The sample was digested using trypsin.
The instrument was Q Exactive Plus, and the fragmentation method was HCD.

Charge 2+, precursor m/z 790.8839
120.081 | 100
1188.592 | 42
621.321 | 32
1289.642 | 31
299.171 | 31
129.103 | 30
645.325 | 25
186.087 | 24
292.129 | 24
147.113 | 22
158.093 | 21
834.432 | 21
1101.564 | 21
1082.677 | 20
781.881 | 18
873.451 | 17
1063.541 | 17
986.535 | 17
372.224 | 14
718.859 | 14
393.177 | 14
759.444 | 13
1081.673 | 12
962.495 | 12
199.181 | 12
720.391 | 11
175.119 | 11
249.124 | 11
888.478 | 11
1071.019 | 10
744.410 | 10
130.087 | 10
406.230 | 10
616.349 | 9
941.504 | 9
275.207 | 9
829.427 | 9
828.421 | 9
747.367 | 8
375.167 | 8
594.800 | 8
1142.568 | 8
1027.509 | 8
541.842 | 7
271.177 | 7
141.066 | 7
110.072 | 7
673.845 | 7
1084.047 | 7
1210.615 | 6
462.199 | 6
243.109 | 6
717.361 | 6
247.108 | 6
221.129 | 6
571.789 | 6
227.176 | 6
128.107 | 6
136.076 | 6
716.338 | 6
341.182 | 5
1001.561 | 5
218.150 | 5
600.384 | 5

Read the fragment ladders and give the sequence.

The precursor has m/z 790.8839 and charge 2+, which gives a neutral mass of 1579.753 Da.

y series, C-terminal end first, starting from the mass of water plus a proton (19.018):
y1 147.113: +128.095 = K
y2 275.207: +128.094 = K
y4 616.349: +341.142 = a gap consistent with C(+125.05) + L/I
y5 744.410: +128.061 = Q
y6 873.451: +129.041 = E
y7 986.535: +113.084 = L/I
y8 1101.564: +115.029 = D
y9 1188.592: +87.028 = S
y10 1289.642: +101.050 = T
From the end of the y ladder to the whole peptide (MH+): 291.12 = a gap consistent with Q + Y

The b series goes from the N-terminus, and its starting value is a proton (1.007):
b 292.129: +291.122 = a gap consistent with Q + Y
b 393.177: +101.048 = T

Sequence with mass gaps: (291.122 Da)TSDLEQ(341.142 Da)KK. Each L may be isoleucine.

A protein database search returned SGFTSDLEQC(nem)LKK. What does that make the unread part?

291.122 Da is SGF, whose residues add up to 291.122.
341.142 Da is C(nem)L, whose residues add up to 341.141.
Calculated mass 1579.755 Da; observed 1579.753 Da.

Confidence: 0.99
Peaks accounted for: Imm-F at 120.081, y_1-H2O at 129.103, y_1-NH3 at 130.087, y_1 at 147.113, int FT-CO at 221.129, int FT at 249.124, y_2 at 275.207, b_3 at 292.129, b_4-H2O at 375.167, b_4 at 393.177, b_5-H2O at 462.199, y_9++ at 594.800, y_4 at 616.349, y_10++ at 645.325, y_11++ at 718.859, y_5 at 744.410, y_12++ at 747.367, p-H2O++ at 781.881, y_6 at 873.451, y_7 at 986.535, y_8 at 1101.564, y_9 at 1188.592, y_10 at 1289.642